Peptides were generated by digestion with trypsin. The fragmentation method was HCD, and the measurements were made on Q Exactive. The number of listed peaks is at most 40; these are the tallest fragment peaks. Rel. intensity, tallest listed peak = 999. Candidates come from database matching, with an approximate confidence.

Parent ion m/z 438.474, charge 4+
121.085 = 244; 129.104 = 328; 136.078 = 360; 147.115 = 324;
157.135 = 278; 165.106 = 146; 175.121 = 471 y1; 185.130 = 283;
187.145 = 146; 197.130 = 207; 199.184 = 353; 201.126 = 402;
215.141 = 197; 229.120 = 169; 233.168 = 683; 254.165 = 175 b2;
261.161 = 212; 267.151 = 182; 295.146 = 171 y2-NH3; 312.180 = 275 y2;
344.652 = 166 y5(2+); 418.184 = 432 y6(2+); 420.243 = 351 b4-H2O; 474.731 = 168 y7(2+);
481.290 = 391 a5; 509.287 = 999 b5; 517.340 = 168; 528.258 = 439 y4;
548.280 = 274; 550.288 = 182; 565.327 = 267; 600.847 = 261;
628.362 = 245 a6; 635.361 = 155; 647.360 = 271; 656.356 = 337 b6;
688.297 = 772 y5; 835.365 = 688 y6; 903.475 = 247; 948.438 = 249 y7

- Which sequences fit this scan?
  RPPSAFFLFC(+57.02)SEHR 99%

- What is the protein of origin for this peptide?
  High mobility group protein B2 (HMGB2, P26583), residues 97 to 110.

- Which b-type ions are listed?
  b2, b5 and b6.

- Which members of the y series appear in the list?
  y1, y2, y4, y5, y6 and y7.